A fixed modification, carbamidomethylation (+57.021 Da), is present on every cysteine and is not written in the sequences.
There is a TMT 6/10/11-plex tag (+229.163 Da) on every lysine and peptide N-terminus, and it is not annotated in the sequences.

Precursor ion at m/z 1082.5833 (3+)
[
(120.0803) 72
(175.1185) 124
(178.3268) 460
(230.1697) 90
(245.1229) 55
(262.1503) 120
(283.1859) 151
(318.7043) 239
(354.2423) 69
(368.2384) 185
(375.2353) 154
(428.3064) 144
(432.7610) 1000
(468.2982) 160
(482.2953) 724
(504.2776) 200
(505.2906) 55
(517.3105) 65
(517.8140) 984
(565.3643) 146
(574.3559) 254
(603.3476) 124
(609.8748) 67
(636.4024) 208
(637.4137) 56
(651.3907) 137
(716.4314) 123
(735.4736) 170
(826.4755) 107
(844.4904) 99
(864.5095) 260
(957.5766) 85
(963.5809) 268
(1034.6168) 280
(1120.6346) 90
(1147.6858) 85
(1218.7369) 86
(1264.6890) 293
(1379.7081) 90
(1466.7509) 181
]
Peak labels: y1 = 175.1185; y2 = 262.1503; y3 = 375.2353; y4 = 504.2776; y5 = 603.3476; y6 = 716.4314; y7 = 844.4904; y8 = 957.5766; y9 = 1120.6346; y11 = 1264.6890; b2 = 428.3064; b3 = 565.3643; b3^2 = 283.1859; b4 = 636.4024; b4^2 = 318.7043; b5 = 735.4736; b5^2 = 368.2384; b6 = 864.5095; b6^2 = 432.7610; b7 = 963.5809; b7^2 = 482.2953; b8 = 1034.6168; b8^2 = 517.8140; b9^2 = 574.3559; b10 = 1218.7369; b10^2 = 609.8748; b14^2 = 826.4755; y2-NH3 = 245.1229; b11-H2O^2 = 651.3907; imm. F = 120.0803; tag ion = 230.1697
ID: VVHAVEVALATFNAESNGSYLQLVEISR 99%
Calculated monoisotopic mass: 3244.7295 Da; Precursor error: -0.4 ppm; Explained intensity: 85%; Backbone bonds with an ion: 20 of 27; Observed mass: 3244.728 Da

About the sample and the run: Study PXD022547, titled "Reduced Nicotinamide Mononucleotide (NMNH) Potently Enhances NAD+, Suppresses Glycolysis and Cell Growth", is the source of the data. The sample comes from Homo sapiens. Experimental condition: material: cultured cells. Protein digestion was performed with trypsin. How were the spectra acquired? On Orbitrap Fusion Lumos, using HCD.